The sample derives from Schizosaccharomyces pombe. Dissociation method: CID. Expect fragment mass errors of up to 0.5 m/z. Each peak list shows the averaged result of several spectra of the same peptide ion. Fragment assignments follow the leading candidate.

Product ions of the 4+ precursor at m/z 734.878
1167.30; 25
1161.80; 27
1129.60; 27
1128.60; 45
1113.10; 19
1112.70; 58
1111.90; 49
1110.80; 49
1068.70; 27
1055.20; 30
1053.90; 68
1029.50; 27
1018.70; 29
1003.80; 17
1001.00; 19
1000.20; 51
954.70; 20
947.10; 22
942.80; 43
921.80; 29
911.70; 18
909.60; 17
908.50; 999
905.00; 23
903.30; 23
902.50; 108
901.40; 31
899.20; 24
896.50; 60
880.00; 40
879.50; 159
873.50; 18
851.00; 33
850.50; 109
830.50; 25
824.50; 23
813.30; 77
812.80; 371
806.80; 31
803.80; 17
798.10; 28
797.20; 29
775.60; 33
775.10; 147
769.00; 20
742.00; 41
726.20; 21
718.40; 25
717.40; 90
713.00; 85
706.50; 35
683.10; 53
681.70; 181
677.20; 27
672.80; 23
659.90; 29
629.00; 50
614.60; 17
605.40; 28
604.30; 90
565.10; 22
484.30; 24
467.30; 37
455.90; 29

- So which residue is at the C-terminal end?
  Arginine [R].

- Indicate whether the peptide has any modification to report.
  Modifications to report: none.

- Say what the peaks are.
  - 467.30: y3 +YER
- 604.30: y4 +H
- 717.40: y5 +I
- 830.50: y6 +I
- 1029.50: y8 +QA
- 1128.60: y9 +V
- 899.20: y15++
- 1000.20: y17++ +DS
- 1068.70: y18++ +H
- 713.00: y18+++
- 1161.80: y20++ +VS
- 775.10: y20+++
- 812.80: y21+++ +I
- 850.50: y22+++ +I
- 879.50: y23+++ +S
- 908.50: y24+++ +S
- 905.00: b17++
- 484.30: b5-H2O
- 902.50: y24-H2O+++ or y24-NH3+++
- 605.40: y4 isotope
- 718.40: y5 isotope
- 1129.60: y9 isotope

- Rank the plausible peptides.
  {"DVSSIIVSHDSGFLDHVVQAIIHYER": "secure"}

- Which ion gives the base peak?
  mz=908.50; ion=y24+++; description=the last 24 residues (SSIIVSHDSGFLDHVVQAIIHYER), charge 3+

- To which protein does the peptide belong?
  Elongation factor 3 (tef3, O94489), residues 596 to 621.

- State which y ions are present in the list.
  y3, y4, y5, y6, y8, y9, y15, y17, y18, y20, y21, y22, y23 and y24.

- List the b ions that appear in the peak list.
  b17.